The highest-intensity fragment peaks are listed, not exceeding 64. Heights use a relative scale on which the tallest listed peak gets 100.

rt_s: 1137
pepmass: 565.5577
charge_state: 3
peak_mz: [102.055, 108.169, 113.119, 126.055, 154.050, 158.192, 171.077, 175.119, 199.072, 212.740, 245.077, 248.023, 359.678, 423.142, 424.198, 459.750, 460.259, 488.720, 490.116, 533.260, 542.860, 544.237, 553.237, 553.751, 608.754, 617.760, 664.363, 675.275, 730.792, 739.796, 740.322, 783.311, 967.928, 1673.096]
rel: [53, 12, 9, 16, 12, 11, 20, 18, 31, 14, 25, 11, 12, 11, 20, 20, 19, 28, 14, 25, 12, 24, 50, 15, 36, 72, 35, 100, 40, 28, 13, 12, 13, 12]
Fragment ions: 175.119 y1 | 460.259 y3 | 359.678 y5++ | 424.198 y6++ | 488.720 y7++ | 553.237 y8++ | 617.760 y9++ | 675.275 y10++ | 739.796 y11++ | 783.311 y12++ | 544.237 y8-H2O++ | 608.754 y9-H2O++ | 730.792 y11-H2O++ | 199.072 b2-H2O | 102.055 a1 | 245.077 internal ED
Leading candidate: ESEDEEEEEEERR (firm)
Calculated monoisotopic mass: 1693.6551 Da
Precursor mass error: -2.3 ppm
Matched intensity: 67%
Backbone bonds with an ion: 10 of 12
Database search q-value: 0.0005
Precursor neutral mass: 1693.651 Da
Order not shown by the fragments: E11-R12

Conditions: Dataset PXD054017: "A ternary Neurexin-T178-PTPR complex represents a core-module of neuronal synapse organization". Organisms in this study: Mus musculus and Rattus norvegicus. Protease used: trypsin.